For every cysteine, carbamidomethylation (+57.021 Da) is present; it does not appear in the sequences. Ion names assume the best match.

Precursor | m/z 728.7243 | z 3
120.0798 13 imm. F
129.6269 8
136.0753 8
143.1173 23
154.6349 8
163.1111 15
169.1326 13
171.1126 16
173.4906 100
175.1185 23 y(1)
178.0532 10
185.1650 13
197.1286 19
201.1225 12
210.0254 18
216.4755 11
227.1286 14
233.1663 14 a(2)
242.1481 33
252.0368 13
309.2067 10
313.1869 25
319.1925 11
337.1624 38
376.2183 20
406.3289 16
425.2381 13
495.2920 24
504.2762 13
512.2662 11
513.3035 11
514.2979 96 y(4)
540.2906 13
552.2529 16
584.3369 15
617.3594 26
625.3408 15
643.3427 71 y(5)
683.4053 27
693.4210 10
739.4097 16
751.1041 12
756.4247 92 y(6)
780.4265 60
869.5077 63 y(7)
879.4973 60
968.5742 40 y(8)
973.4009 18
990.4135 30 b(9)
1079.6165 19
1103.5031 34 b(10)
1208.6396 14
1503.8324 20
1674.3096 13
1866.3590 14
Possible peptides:
- LFDENNDAAILVLLEPIER (confidence 0.90)
Modified residues: none; Molecular formula: C98H158N24O32; Error: +1.7 ppm; Share of listed intensity explained: 35%; Protein's organism: Mus musculus; Order not shown by the fragments: L1-A9, P16-E18
Another precursor seems to contribute: AVAAASLVPVVESLVYLQTQK (3+, m/z 729.42): b(2) 171.1126, b(3) 242.1481, b(4) 313.1869, y(3) 376.2183, y(4) 504.2762, b(7) 584.3369, y(5) 617.3594, b(8) 683.4053, y(6) 780.4265, y(7) 879.4973, y(13) 1503.8324

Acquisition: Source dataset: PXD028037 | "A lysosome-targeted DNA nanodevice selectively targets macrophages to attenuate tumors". Origin (species): Mus musculus. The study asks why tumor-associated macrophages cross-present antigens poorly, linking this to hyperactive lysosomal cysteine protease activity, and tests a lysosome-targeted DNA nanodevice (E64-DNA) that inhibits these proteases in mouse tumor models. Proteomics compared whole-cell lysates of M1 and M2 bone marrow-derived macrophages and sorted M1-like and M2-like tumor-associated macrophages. Cells lysed in 4% sodium deoxycholate, reduced with DTT, alkylated with iodoacetamide, trypsin digested overnight, SDC removed by TFA precipitation, desalted on Oasis HLB µElution plate; LC-MS/MS on Orbitrap Fusion Lumos. Protease: trypsin. Fragmentation by HCD; spectra measured on Orbitrap Fusion Lumos.